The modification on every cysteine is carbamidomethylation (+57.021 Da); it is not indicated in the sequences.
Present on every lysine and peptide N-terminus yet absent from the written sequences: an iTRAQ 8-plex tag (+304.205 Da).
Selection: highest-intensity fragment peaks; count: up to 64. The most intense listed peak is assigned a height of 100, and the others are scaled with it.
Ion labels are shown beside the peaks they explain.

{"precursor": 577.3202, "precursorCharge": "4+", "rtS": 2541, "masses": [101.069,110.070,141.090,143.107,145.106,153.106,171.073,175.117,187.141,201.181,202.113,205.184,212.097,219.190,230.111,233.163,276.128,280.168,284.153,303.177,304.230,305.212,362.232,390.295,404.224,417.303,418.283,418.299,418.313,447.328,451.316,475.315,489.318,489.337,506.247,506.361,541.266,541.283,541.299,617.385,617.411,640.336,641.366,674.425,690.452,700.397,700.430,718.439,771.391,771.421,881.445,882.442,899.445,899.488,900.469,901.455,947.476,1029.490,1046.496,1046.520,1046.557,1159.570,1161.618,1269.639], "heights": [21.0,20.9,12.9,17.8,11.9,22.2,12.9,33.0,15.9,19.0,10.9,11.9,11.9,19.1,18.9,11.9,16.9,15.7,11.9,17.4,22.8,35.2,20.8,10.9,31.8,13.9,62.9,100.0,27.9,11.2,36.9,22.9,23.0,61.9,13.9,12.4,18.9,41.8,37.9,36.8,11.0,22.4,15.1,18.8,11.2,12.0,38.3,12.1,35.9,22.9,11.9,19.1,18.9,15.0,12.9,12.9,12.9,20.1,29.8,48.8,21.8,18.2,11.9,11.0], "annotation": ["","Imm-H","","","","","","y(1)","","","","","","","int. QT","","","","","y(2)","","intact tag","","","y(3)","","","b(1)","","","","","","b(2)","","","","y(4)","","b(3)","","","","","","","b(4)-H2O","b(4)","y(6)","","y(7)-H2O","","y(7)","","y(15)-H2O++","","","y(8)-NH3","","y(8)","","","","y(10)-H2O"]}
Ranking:
1) LAQTLSTQLFQMVHTQR (confident)
Modifications: only the fixed ones | Chemical formula: C94[13C]7H168N29[15N]O29S | Error: -0.1 ppm | Matched intensity: 42% | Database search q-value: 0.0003 | Protein match: AH domain-containing protein (ARFIP1, A0ABI7ZCG1) | Species: Felis catus | Neutral mass: 2305.252 Da | Residues whose order the peaks leave open: L5-L9, M12-V13

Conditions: Derived from Felis catus. Sample details: time: 7 days post-infection. The proteins underwent trypsin digestion. MS used: TripleTOF 5600.